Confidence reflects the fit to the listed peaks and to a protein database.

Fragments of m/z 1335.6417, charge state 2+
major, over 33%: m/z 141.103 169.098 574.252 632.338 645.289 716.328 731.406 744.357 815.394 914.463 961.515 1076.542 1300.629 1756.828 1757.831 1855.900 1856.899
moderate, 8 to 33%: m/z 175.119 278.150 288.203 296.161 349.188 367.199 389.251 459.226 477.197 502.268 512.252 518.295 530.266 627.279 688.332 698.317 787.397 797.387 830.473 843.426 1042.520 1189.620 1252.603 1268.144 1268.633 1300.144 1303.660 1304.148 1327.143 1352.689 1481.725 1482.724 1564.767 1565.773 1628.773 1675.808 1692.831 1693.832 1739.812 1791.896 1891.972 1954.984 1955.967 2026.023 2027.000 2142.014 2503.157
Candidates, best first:
  APPTYDAVVQM[+15.9949]EYLDMVVNETLR (99%)
PTMs: oxidation on M11
Molecular formula: C117H184N28O39S2
Monoisotopic mass: 2669.2717 Da
Share of listed intensity explained: 81%
Cleavages seen: 20 of 22
Taxon: Homo sapiens
Order not shown by the fragments: A1-P2, P3-T4
Annotation: a2 = 141.103; b2 = 169.098; y1 = 175.119; internal PPT-18 = 278.150; y2 = 288.203; internal PPT = 296.161; b4-18 = 349.188; b4 = 367.199; y3 = 389.251; internal PPTY = 459.226; internal PTYD = 477.197; a5 = 502.268; b5-18 = 512.252; y4 = 518.295; b5 = 530.266; internal PPTYD = 574.252; b6-18 = 627.279; y5 = 632.338; b6 = 645.289; a7 = 688.332; b7-18 = 698.317; b7 = 716.328; y6 = 731.406; a8 = 787.397; b8-18 = 797.387; b8 = 815.394; y7 = 830.473; b9 = 914.463; y8 = 961.515; b10 = 1042.520; y9 = 1076.542; y10 = 1189.620; parent-17(2+) = 1327.143; y11 = 1352.689; y12 = 1481.725; y12 13C = 1482.724; y13-64 = 1564.767; y13-64 13C = 1565.773; y13 = 1628.773; y14-64 = 1692.831; y14-64 13C = 1693.832; y14-17 = 1739.812; y14 = 1756.828; y14 13C = 1757.831; y15-64 = 1791.896; y15 = 1855.900; y15 13C = 1856.899

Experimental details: Species of origin: Homo sapiens. Proteolysis: trypsin. The method of fragmentation was HCD.